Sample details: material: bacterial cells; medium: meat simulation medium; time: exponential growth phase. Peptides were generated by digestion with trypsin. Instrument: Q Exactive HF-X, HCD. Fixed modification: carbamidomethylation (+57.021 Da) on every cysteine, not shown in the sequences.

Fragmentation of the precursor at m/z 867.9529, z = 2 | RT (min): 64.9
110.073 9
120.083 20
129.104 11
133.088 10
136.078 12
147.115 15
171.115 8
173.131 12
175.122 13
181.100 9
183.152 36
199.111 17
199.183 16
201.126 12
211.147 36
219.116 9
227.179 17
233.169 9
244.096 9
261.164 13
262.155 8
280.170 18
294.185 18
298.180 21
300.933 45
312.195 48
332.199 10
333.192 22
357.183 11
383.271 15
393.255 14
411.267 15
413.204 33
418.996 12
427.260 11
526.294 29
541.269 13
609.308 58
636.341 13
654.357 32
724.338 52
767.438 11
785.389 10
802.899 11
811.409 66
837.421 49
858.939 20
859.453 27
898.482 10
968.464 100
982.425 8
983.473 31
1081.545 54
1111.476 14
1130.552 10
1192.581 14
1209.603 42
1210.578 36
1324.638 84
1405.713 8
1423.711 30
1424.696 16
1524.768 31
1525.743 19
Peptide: LPTVDQLMIDFEASR (high)
Modified residues: none
Precursor mass error: +14.6 ppm
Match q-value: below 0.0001
Neutral mass: 1733.891 Da
Order not shown by the fragments: F11-E12
Peaks accounted for:
110.073 9 unknown
120.083 20 immonium F
129.104 11 unknown
133.088 10 unknown
136.078 12 unknown
147.115 15 unknown
171.115 8 PT-CO internal
173.131 12 TV-CO internal
175.122 13 y1
181.100 9 PT-H2O internal
183.152 36 a2
199.111 17 PT internal
199.183 16 unknown
201.126 12 TV internal
211.147 36 b2
219.116 9 unknown
227.179 17 unknown
233.169 9 unknown
244.096 9 DQ internal
261.164 13 unknown
262.155 8 y2
280.170 18 PTV-H2O internal
294.185 18 b3-H2O
298.180 21 PTV internal
300.933 45 unknown
312.195 48 b3
332.199 10 unknown
333.192 22 y3
357.183 11 DQL internal
383.271 15 a4
393.255 14 b4-H2O
411.267 15 b4
413.204 33 unknown
418.996 12 unknown
427.260 11 unknown
526.294 29 b5
541.269 13 PTVDQ internal
609.308 58 y5
636.341 13 b6-H2O
654.357 32 b6
724.338 52 y6
767.438 11 b7
785.389 10 unknown
802.899 11 y14-NH3++
811.409 66 y14++
837.421 49 y7
858.939 20 precursor-H2O++
859.453 27 unknown
898.482 10 b8
968.464 100 y8
982.425 8 unknown
983.473 31 unknown
1081.545 54 y9
1111.476 14 unknown
1130.552 10 unknown
1192.581 14 y10-NH3
1209.603 42 y10
1210.578 36 unknown
1324.638 84 y11
1405.713 8 y12-H2O
1423.711 30 y12
1424.696 16 unknown
1524.768 31 y13
1525.743 19 unknown